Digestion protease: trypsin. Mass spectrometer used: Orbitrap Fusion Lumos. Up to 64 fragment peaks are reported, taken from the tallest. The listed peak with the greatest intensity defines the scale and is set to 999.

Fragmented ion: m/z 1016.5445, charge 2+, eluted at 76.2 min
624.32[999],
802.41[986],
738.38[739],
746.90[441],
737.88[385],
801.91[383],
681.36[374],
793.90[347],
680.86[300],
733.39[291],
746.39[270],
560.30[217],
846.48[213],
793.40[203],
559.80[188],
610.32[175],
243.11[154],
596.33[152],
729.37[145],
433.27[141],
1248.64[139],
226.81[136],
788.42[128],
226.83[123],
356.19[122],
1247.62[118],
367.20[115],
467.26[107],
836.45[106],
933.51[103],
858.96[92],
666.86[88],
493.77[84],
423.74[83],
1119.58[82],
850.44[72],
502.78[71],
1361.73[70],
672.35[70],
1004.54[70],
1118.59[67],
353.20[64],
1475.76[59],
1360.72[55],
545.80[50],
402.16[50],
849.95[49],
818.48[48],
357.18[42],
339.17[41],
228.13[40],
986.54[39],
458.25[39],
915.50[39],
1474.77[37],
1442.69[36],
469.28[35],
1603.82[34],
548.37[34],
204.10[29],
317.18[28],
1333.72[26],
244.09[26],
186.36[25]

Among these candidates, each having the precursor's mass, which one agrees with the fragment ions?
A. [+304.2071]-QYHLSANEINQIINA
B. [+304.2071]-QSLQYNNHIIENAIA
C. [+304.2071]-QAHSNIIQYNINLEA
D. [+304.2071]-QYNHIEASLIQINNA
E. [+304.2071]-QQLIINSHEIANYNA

Option A. Looking at matched b and y ions, we get 17 for A, 1 for B, 1 for C, 7 for D and 2 for E.

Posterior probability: 0.99
Assigned peaks: {"204.10": "y2", "228.13": "int. IN", "243.11": "int. NQ", "244.09": "int. NE", "317.18": "y3", "339.17": "int. NEI-H2O", "356.19": "int. INQ", "357.18": "int. NEI", "402.16": "int. SANE", "433.27": "b1", "469.28": "int. INQI", "559.80": "b7++", "560.30": "b7++ iso1", "596.33": "b2", "624.32": "b8++", "672.35": "b9-NH3++", "680.86": "b9++", "681.36": "b9++ iso1", "729.37": "b10-NH3++", "733.39": "b3", "737.88": "b10++", "793.40": "b11-NH3++", "793.90": "b11-NH3++ iso1", "801.91": "b11++", "818.48": "a4", "846.48": "b4", "849.95": "b12-NH3++", "915.50": "b5-H2O", "933.51": "b5", "986.54": "b6-H2O", "1004.54": "b6", "1118.59": "b7", "1247.62": "b8", "1248.64": "b8 iso1", "1360.72": "b9", "1361.73": "b9 iso1", "1474.77": "b10", "1475.76": "b10 iso1"}